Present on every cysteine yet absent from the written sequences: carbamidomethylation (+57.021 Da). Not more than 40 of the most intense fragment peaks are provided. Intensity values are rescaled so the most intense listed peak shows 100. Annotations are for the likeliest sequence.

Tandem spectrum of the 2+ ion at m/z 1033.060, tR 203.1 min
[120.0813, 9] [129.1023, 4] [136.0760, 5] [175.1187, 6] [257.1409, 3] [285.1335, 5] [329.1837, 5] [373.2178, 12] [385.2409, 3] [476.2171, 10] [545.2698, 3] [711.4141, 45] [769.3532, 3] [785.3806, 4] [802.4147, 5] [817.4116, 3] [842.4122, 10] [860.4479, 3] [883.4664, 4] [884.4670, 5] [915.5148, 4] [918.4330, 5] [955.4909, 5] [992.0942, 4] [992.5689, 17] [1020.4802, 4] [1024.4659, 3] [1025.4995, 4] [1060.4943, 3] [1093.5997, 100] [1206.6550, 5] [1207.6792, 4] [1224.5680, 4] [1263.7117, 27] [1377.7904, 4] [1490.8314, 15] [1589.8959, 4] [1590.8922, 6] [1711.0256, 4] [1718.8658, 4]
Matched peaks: 175.1187 -> y1 | 373.2178 -> y3 | 711.4141 -> y6 | 883.4664 -> y8 | 1093.5997 -> y10 | 1263.7117 -> y12 | 1490.8314 -> y14 | 1589.8959 -> y15 | 329.1837 -> b3 | 476.2171 -> b4 | 802.4147 -> b7 | 860.4479 -> y16-17^2 | 785.3806 -> b7-17 | 842.4122 -> b8-17 | 955.4909 -> b9-17 | 1590.8922 -> y15 isotope
Sequence: TNLM(+15.99)VNLGIPLGDPLQPTR
Conf.: very strong, 99%
Chemical formula: C90H153N25O28S
Monoisotopic mass: 2064.1038 Da
Matched intensity: 70%
Bonds covered: 9 of 18
Source protein: Centromere protein C (CENPC, Q03188)
Taxon: Homo sapiens
Order taken from the database: T1-L3, N6-L7, G8-I9, P10-L11, G12-D13, P14-Q16, P17-T18

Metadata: The sample comes from Homo sapiens. Recorded for this sample: run type: fraction series; strain: HEK293; material: cells; dose: 250 µg peptide; fraction: 03. The enzyme used for digestion was trypsin. Fragmentation by HCD.